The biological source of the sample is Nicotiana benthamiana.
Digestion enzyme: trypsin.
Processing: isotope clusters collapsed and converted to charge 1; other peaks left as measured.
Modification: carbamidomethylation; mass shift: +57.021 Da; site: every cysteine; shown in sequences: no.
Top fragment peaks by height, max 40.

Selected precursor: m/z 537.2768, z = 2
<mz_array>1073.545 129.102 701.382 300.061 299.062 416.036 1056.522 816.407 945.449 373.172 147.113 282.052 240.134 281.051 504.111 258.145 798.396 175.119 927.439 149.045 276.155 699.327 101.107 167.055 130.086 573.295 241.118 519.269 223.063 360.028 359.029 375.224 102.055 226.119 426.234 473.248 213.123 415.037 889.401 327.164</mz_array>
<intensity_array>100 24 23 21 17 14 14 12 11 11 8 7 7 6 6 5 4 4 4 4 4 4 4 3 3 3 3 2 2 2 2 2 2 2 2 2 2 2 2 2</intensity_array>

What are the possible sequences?
KEDPSAAVEK, probability 99%

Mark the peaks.
| m/z | ion |
|---|---|
| 101.107 | a1 |
| 102.055 | imm. E |
| 129.102 | y1-H2O |
| 130.086 | y1-NH3 |
| 147.113 | y1 |
| 240.134 | b2-H2O |
| 241.118 | b2-NH3 |
| 258.145 | b2 |
| 276.155 | y2 |
| 327.164 | int(PSAA) |
| 373.172 | b3 |
| 375.224 | y3 |
| 426.234 | int(PSAAV) |
| 699.327 | b7 |
| 701.382 | y7 |
| 798.396 | b8 |
| 816.407 | y8 |
| 927.439 | b9 |
| 945.449 | y9 |
| 1073.545 | prec |